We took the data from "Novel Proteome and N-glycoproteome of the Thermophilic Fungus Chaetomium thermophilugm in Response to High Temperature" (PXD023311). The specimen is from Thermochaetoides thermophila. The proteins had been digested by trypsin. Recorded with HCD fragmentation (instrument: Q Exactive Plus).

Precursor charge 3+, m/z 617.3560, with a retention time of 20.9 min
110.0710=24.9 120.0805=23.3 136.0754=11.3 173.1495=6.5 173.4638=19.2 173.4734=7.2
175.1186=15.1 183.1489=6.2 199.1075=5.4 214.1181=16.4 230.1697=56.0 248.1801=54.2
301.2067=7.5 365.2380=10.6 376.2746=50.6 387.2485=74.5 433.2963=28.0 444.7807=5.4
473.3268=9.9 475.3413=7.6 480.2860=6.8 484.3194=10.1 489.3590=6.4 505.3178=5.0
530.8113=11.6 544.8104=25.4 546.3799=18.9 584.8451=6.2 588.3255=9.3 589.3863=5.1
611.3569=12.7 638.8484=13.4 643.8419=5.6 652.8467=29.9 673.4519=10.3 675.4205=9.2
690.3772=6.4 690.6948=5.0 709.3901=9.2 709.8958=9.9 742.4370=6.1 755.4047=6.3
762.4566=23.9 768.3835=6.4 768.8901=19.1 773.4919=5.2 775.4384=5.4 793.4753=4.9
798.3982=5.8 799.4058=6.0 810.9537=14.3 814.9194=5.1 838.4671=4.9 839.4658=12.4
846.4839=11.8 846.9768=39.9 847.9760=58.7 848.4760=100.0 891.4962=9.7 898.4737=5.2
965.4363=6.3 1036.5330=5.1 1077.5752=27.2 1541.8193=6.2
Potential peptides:
  (+229.16)-AK(+229.16)DWESEIGK(+229.16): secure, 99%
Precursor mass error: -5.0 ppm
Intensity explained: 40%
Cleavages seen: 8 of 9
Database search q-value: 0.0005
Organism: Chaetomium thermophilum
What each peak is: 376.27: y1, 433.30: y2, 546.38: y3, 675.42: y4, 762.46: y5, 891.50: y6, 1077.58: y7, 775.44: y9++, 301.21: b1, 773.49: b3, 387.25: b3++, 480.29: b4++, 544.81: b5++, 588.33: b6++, 652.85: b7++, 709.39: b8++, 643.84: b7-H2O++, 611.36: parent-H2O+++, 230.17: intact tag, 709.90: b8++ isotope